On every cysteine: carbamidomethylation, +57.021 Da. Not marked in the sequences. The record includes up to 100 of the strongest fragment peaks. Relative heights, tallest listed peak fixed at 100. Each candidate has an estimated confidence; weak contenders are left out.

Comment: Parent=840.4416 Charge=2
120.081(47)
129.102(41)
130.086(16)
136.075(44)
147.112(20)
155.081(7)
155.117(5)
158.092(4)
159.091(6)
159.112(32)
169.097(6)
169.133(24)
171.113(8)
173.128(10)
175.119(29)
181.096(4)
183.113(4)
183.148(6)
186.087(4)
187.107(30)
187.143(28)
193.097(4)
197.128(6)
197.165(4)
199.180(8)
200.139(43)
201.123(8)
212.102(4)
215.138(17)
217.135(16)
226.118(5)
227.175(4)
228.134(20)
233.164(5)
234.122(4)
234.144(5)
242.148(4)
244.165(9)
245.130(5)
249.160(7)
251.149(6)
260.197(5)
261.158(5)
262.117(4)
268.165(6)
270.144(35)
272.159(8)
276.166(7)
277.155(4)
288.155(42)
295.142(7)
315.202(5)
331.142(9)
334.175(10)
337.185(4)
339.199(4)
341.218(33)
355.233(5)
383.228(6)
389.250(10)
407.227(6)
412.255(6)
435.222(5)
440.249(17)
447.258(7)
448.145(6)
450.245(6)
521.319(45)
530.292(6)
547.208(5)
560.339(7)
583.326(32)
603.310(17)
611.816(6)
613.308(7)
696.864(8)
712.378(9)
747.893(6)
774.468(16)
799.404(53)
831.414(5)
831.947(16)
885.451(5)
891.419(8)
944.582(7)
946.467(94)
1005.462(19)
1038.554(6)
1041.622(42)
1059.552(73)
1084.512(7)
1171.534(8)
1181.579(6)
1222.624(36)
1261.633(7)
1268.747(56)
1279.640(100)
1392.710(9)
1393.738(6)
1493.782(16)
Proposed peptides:
1. SVTLGYLFSQ(+0.98)GHLTR: almost certain, 99%
Monoisotopic mass: 1678.8679 Da | Explained intensity: 58% | Backbone bonds with an ion: 12 of 14 | Protein: Double-stranded RNA-specific adenosine deaminase (ADAR, P55265) | Residues: 1064-1078 | Order not shown by the fragments: S1-V2, G11-H12
Peak identities: 120.081 imm F | 136.075 imm Y | 158.092 y1-NH3 | 159.112 a2 | 169.097 b2-H2O | 171.113 int LG | 173.128 int VT-CO | 175.119 y1 | 183.113 int VT-H2O | 187.107 b2 | 187.143 int TL-CO | 197.128 int TL-H2O | 201.123 int VT | 215.138 int TL | 233.164 int LF-CO | 249.160 int YL-CO | 251.149 int HL | 261.158 int LF | 270.144 b3-H2O | 272.159 int TLG | 276.166 y2 | 277.155 int YL | 288.155 b3 | 334.175 int LGY | 383.228 b4-H2O | 389.250 y3 | 435.222 int TLGY | 440.249 b5-H2O | 447.258 int LGYL | 530.292 y9^2+ | 583.326 y5 | 603.310 b6-H2O | 611.816 y10^2+ | 696.864 y12^2+ | 712.378 y6 | 799.404 y7 | 946.467 y8 | 1059.552 y9 | 1222.624 y10 | 1261.633 y11-H2O | 1279.640 y11 | 1392.710 y12 | 1493.782 y13

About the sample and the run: Sample source (organism): Homo sapiens. Sample conditions: run type: fraction series; strain: HEK293; material: cells; dose: 1 mg peptide; fraction: 06. Proteolysis: trypsin. MS2 fragmentation method: HCD.